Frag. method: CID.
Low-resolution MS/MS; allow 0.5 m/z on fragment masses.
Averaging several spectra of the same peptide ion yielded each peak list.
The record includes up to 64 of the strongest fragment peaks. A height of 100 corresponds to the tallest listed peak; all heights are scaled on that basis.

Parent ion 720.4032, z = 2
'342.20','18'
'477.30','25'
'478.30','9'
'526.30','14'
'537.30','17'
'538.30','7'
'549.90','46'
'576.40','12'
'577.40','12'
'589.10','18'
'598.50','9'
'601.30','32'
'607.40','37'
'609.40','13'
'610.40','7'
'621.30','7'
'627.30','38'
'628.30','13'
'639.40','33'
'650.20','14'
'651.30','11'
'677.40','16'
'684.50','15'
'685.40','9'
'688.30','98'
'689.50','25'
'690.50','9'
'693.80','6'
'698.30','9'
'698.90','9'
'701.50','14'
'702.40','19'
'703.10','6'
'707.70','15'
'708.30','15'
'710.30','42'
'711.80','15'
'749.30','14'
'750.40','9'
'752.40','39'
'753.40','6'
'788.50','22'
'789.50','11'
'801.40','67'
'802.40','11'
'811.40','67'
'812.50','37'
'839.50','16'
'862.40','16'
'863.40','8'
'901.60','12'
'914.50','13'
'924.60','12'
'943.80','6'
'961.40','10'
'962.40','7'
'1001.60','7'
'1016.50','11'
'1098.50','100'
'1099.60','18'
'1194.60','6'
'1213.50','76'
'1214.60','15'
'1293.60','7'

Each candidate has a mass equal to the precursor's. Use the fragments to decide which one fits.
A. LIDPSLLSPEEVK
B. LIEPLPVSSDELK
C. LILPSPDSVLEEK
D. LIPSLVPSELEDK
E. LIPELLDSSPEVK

Option: A; peptide: LIDPSLLSPEEVK. Counting the matched b and y ions gives 16 for A, 3 for B, 4 for C, 3 for D and 4 for E.

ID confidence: 0.99
Peak labels: 601.30 y5, 688.30 y6, 801.40 y7, 914.50 y8, 1001.60 y9, 1098.50 y10, 549.90 y10²⁺, 1213.50 y11, 607.40 y11²⁺, 342.20 b3, 526.30 b5, 639.40 b6, 752.40 b7, 839.50 b8, 1194.60 b11, 1293.60 b12, 621.30 b6-H2O, 753.40 b7 M+1, 802.40 y7 M+1, 1099.60 y10 M+1, 1214.60 y11 M+1